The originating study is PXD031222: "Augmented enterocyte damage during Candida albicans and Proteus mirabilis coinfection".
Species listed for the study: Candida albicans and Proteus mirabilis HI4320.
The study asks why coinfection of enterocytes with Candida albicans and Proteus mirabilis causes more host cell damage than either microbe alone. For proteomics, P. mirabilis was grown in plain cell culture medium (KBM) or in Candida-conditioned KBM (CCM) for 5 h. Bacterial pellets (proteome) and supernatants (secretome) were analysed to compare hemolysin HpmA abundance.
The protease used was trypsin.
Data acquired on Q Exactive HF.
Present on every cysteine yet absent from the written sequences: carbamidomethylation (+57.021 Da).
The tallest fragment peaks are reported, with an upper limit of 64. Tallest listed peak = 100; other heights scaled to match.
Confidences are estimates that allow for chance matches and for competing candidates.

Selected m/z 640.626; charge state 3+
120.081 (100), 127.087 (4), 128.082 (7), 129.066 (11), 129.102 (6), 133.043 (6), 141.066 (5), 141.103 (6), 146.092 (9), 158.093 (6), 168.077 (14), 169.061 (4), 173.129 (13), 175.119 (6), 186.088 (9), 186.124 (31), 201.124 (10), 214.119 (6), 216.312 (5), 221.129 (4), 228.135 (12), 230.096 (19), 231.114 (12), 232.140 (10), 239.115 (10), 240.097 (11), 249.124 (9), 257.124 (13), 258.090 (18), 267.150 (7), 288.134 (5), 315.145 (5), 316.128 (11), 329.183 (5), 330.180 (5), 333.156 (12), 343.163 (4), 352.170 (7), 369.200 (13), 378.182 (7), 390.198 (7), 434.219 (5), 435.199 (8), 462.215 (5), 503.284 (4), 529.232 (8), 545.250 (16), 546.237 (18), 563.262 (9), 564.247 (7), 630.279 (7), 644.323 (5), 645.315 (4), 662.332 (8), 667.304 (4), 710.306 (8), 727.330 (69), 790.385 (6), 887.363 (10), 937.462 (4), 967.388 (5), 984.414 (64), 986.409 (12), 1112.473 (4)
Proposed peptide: QGFFTVQQPCPTCHGR (confidence 99%)
Formula: C82H122N26O24S2
Share of listed intensity explained: 70%
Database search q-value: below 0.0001
Protein: Chaperone protein DnaJ (dnaJ, B4F2V6)
Position in protein: 176-191
Taxon: Proteus mirabilis
Residues the ladder does not order: Q1-G2, F4-Q7
Assigned peaks: 175.119 -> y1, 232.140 -> y2, 369.200 -> y3, 529.232 -> y4, 630.279 -> y5, 727.330 -> y6, 887.363 -> y7, 984.414 -> y8, 1112.473 -> y9, 186.088 -> b2, 333.156 -> b3, 352.170 -> y3-NH3, 710.306 -> y6-NH3, 967.388 -> y8-NH3, 168.077 -> b2-H2O, 169.061 -> b2-NH3, 315.145 -> b3-H2O, 316.128 -> b3-NH3, 462.215 -> b4-H2O, 563.262 -> b5-H2O, 564.247 -> b5-NH3, 662.332 -> b6-H2O, 790.385 -> b7-H2O, 158.093 -> a2, 173.129 -> internal-TV-CO, 201.124 -> internal-TV, 221.129 -> internal-FT-CO, 228.135 -> internal-VQ, 230.096 -> internal-PC-CO, 231.114 -> internal-FT-H2O, 249.124 -> internal-FT, 257.124 -> internal-QQ, 258.090 -> internal-PC, 329.183 -> internal-TVQ, 120.081 -> F immonium, 133.043 -> C(cam) immonium
Apparently also in the isolation window: NVEASFELNEK, charge 2, m/z 640.31; its peaks: 214.119 -> b2, 343.163 -> b3, 390.198 -> y3, 503.284 -> y4, 937.462 -> y8